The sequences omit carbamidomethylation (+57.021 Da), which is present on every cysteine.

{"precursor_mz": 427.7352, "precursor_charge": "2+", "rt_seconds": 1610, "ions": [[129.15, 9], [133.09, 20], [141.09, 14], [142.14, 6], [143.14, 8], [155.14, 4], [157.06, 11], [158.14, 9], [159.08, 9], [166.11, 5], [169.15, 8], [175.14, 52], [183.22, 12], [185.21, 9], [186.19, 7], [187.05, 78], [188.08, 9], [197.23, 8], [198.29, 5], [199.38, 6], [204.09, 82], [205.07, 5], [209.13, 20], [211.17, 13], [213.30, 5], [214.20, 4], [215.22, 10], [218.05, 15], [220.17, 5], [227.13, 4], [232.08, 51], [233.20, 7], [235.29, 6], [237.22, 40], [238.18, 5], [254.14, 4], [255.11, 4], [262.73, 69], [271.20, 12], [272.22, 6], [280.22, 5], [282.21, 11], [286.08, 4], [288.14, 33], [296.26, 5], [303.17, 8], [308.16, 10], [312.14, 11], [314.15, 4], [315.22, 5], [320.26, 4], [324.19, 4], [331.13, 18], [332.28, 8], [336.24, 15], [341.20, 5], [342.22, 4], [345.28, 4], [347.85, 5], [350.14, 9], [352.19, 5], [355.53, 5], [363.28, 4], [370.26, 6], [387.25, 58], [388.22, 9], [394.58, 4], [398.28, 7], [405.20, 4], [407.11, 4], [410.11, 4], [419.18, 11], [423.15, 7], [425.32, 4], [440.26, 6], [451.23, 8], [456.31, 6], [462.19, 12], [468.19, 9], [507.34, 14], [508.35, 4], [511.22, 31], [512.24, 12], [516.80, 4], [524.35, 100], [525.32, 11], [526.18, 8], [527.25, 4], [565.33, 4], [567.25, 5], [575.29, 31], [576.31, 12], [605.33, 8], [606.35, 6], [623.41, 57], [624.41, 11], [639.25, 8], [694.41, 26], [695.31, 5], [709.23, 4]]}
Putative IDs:
  CAVHVIR (confident, 99%)
Elemental formula: C36H63N13O9S; Theoretical neutral mass: 853.4592 Da; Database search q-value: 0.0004; Protein's organism: Homo sapiens; Neutral mass: 853.456 Da; Cleavage: one end was not made by the enzyme; Order not shown by the fragments: none
Ion assignments:
133.09	a1
157.06	y1-18
175.14	y1
204.09	a2
232.08	b2
262.73	y4(2+)
271.20	y2-17
288.14	y2
303.17	a3
331.13	b3
370.26	y3-17
387.25	y3
388.22	y3+i
468.19	b4
507.34	y4-17
508.35	y4-17+i
524.35	y4
525.32	y4+i
567.25	b5
623.41	y5
624.41	y5+i
694.41	y6
695.31	y6+i

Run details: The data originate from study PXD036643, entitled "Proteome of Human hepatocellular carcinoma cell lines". Sample: Homo sapiens. Proteomic profiling of nine commonly used hepatocellular carcinoma cell lines, with each cell line's digest fractionated by high-pH reversed-phase chromatography into six fractions and analysed by data-dependent LC-MS/MS. The aim is a proteome overview of the cell lines and a spectral library for DIA quantification. The runs here are the six fractions of one replicate of the HCCLM3 cell line. The sample: run type: fraction series; strain: HCCLM3; material: cultured cells; health: hepatocellular carcinoma; medium: DMEM with 10% fetal bovine serum; extract: whole-cell lysate tryptic peptides, high-pH reversed-phase fractionated; fraction: 5. The protease here was trypsin. Note that the data were acquired on Q Exactive HF with HCD fragmentation. Fragment masses are of low resolution, good to about 0.5 m/z.